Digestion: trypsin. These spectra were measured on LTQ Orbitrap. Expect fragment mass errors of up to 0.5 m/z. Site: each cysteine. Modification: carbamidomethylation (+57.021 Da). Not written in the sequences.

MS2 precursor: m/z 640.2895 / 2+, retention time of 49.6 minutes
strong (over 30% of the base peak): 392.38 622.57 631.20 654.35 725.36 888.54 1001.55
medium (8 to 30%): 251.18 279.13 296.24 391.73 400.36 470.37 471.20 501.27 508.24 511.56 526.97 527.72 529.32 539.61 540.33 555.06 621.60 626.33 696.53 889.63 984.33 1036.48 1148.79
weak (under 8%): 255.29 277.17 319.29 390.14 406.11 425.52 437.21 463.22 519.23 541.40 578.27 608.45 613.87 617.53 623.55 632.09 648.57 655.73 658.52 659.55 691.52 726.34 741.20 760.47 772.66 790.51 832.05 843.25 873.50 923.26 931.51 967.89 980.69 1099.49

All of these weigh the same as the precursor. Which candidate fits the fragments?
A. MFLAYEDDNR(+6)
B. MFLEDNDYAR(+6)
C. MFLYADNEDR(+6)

C, namely MFLYADNEDR(+6).

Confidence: secure, 99%
Ions assigned: 296.24 is y2, 654.35 is y5, 725.36 is y6, 888.54 is y7, 1001.55 is y8, 501.27 is y8²⁺, 1148.79 is y9, 279.13 is b2, 392.38 is b3, 626.33 is b5, 741.20 is b6, 984.33 is b8, 1099.49 is b9, 608.45 is b5-H2O, 251.18 is a2, 631.20 is parent-H2O²⁺, 726.34 is y6 13C, 889.63 is y7 13C